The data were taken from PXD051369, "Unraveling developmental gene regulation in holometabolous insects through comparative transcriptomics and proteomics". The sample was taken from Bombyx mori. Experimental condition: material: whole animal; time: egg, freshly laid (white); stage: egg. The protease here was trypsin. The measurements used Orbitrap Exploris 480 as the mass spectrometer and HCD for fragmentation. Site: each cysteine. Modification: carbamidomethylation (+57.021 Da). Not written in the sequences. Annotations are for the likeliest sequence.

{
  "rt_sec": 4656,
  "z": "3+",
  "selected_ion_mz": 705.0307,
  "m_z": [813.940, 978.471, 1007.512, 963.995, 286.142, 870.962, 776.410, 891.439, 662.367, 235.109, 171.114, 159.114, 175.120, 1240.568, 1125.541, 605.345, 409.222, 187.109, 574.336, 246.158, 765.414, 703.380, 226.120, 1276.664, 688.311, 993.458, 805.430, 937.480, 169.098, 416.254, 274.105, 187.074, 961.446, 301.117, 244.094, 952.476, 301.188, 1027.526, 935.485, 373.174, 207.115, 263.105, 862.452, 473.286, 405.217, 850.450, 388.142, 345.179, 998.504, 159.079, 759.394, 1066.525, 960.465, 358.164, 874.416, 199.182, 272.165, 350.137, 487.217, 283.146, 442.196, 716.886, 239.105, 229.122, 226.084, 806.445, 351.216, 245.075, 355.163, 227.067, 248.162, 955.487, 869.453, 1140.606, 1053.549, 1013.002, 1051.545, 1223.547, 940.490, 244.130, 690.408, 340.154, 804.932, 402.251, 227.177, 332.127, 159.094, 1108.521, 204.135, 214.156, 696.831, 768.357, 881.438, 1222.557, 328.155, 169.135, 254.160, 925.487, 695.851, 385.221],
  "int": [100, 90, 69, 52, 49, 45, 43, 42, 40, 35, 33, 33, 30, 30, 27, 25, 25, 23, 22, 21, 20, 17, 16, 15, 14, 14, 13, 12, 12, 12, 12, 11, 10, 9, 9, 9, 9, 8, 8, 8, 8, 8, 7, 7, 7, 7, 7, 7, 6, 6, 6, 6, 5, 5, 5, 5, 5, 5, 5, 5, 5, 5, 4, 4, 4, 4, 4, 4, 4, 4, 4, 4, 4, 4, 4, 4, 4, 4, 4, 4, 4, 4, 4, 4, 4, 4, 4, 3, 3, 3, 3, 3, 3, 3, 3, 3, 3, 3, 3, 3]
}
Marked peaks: y1+ at 175.120, y3+ at 402.251, y4+ at 473.286, y5+ at 574.336, y6+ at 703.380, y7+ at 850.450, y8+ at 937.480, y9+ at 1066.525, y11+ at 1276.664, y12++ at 716.886, y13++ at 765.414, y14++ at 813.940, y15++ at 870.962, y16++ at 935.485, y17++ at 963.995, y18++ at 1007.512, b2+ at 187.109, b3+ at 244.130, b4+ at 373.174, b5+ at 487.217, y3-NH3+ at 385.221, y14-H2O++ at 804.932, y14-NH3++ at 805.430, y15-NH3++ at 862.452, y17-NH3++ at 955.487, y18-H2O++ at 998.504, b2-H2O+ at 169.098, b3-H2O+ at 226.120, b4-H2O+ at 355.163, a2+ at 159.114, a4+ at 345.179, GE-CO internal at 159.079, GE internal at 187.074, SF-CO internal at 207.115, EN-H2O internal at 226.084, SF internal at 235.109, EN internal at 244.094, SGE internal at 274.105, GEN internal at 301.117, PPR internal at 351.216
Putative peptide: VSGENPPRPIESFETANLR - about even, 50%; alternatively VSGENPPRPLESFETANLR - about even, 50%
The sequence fits with Ile and with Leu.
Measured neutral mass: 2112.070 Da
Likely also present: GLDFSDNGPVYAR, charge 2, m/z 705.84; its peaks: b2+ at 171.114, y2+ at 246.158, b3+ at 286.142, y3+ at 409.222, y5+ at 605.345, y6+ at 662.367, y7+ at 776.410, y8+ at 891.439, y9+ at 978.471, y10+ at 1125.541, y11+ at 1240.568